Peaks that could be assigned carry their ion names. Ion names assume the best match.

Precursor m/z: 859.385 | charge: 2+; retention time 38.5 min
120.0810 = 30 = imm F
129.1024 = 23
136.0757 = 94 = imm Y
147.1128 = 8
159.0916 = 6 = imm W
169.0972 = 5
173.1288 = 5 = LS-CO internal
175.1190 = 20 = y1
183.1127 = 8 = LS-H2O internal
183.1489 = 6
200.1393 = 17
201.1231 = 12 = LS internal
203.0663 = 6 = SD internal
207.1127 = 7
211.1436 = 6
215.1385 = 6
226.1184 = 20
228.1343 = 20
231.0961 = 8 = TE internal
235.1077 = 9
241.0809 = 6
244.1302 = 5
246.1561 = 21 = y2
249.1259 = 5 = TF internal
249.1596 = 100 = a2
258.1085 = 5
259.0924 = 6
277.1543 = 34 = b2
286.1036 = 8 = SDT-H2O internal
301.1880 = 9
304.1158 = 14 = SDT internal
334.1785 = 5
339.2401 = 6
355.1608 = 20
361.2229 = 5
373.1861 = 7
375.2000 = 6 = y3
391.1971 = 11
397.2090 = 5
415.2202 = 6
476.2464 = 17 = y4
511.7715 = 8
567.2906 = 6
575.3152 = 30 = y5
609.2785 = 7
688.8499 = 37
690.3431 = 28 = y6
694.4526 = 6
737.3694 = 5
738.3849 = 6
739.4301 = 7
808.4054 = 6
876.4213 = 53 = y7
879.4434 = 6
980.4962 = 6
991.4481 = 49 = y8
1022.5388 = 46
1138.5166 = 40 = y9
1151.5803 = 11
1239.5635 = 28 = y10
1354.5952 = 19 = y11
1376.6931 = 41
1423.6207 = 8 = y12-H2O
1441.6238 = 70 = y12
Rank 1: YLSDTFDWDVTEAR
Probability correct: 99%
Lower-ranked matches: n/a
Mods: none
Molecular formula: C77H108N18O27
Theoretical neutral mass: 1716.7631 Da
Backbone bonds with an ion: 12 of 13
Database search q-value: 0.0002
Precursor neutral mass: 1716.755 Da
Residues whose order the peaks leave open: Y1-L2

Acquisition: This sample is of Pocillopora acuta origin. The sample: material: whole larvae (pool of 10); time: stage 4 settler. Cleavage enzyme: trypsin. Instrument: Q Exactive HF, HCD.